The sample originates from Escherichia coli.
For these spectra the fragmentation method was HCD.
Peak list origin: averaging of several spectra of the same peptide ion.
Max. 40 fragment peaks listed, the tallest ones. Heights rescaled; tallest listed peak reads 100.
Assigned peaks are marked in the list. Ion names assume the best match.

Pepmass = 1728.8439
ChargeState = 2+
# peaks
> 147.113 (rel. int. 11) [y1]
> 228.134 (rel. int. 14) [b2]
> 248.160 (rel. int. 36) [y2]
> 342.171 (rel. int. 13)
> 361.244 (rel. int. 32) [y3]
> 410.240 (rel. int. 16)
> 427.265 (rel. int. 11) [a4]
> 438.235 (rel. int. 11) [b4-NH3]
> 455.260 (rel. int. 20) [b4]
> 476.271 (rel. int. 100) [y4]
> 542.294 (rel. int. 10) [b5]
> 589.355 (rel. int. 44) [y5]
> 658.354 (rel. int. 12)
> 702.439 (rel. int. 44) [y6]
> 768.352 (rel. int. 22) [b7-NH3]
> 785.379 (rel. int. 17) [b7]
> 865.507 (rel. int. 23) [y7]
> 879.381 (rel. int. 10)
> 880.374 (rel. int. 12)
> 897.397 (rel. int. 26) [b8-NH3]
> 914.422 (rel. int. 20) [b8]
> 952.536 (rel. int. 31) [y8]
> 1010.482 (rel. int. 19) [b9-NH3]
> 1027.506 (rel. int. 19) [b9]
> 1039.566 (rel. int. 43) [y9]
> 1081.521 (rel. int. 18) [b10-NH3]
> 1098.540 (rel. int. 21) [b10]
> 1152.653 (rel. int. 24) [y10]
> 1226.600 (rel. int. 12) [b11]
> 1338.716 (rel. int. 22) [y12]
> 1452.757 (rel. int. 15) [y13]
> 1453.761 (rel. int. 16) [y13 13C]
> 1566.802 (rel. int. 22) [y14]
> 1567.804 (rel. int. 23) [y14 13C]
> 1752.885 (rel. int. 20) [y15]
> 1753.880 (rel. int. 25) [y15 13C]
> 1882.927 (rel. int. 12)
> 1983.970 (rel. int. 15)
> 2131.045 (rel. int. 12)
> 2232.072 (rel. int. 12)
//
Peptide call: [+57.0215]-GLNLSNEELAQTFTEWNNGELSSYLIDITK (confident, 99%)
Modified residues: carbamidomethylation on the N-terminus; Monoisotopic mass: 3455.6733 Da; Share of listed intensity explained: 87%; Residues the ladder does not order: G1-L2, N3-L4, N6-E7, T12-E15, G19-E20